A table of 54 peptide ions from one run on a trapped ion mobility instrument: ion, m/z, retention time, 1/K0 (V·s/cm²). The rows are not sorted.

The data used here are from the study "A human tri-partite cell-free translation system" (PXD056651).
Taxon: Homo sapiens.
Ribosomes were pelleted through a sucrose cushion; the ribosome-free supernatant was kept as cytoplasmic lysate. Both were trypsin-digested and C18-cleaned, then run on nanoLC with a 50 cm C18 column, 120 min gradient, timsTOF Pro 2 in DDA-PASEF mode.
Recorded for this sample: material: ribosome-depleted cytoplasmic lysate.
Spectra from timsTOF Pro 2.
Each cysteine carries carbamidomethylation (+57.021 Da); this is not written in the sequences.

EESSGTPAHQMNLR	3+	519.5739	21.7	0.774
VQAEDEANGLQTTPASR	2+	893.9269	33.4	1.056
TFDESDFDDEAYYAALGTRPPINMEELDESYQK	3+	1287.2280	102.0	1.171
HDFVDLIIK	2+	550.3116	77.7	0.902
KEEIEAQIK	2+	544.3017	20.7	0.852
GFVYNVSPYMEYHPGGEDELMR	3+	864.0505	82.8	0.943
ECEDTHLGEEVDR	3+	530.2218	24.8	0.798
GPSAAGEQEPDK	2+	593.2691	10.7	0.850
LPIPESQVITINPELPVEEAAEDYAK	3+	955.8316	104.2	1.064
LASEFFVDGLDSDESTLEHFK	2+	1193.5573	93.3	1.314
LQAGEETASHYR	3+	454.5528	17.3	0.769
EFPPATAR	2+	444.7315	30.1	0.778
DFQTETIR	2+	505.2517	36.6	0.833
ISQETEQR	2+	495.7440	9.2	0.795
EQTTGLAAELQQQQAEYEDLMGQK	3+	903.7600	89.9	1.050
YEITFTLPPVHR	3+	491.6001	79.6	0.784
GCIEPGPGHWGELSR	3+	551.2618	51.4	0.787
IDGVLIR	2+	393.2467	49.1	0.748
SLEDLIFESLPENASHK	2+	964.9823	98.0	1.190
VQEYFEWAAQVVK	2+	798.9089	89.7	1.064
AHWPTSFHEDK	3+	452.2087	29.0	0.721
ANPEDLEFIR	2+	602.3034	65.5	0.869
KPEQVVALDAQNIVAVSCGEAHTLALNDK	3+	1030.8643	83.5	1.202
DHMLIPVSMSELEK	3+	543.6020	82.4	0.776
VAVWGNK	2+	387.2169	29.9	0.701
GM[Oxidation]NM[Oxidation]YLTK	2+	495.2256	18.9	0.830
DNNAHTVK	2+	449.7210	3.0	0.781
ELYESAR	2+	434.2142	18.6	0.798
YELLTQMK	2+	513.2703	55.7	0.841
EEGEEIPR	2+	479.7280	21.2	0.784
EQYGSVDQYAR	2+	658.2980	32.9	0.912
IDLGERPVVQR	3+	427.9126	40.6	0.757
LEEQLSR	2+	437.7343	20.2	0.770
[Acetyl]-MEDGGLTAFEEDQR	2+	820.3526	81.7	1.113
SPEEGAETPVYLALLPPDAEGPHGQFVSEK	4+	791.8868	93.8	1.039
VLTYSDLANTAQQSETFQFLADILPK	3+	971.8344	105.4	1.183
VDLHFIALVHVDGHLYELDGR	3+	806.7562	92.8	1.000
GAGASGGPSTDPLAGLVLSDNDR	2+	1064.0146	85.4	1.169
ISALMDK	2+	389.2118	30.2	0.719
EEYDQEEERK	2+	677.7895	9.8	0.913
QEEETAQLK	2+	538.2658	15.4	0.882
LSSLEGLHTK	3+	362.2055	30.0	0.714
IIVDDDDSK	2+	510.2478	24.0	0.824
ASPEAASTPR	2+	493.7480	12.0	0.798
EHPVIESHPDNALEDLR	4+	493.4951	50.0	0.834
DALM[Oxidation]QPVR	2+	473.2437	26.1	0.788
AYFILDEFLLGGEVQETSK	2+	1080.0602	105.0	1.214
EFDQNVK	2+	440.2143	17.1	0.776
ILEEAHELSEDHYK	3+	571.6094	38.4	0.841
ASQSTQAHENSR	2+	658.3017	2.7	0.933
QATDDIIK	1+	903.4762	60.6	1.124
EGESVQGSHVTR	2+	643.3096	10.2	0.929
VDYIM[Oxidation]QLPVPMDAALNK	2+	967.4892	94.7	1.149
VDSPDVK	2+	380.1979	13.8	0.743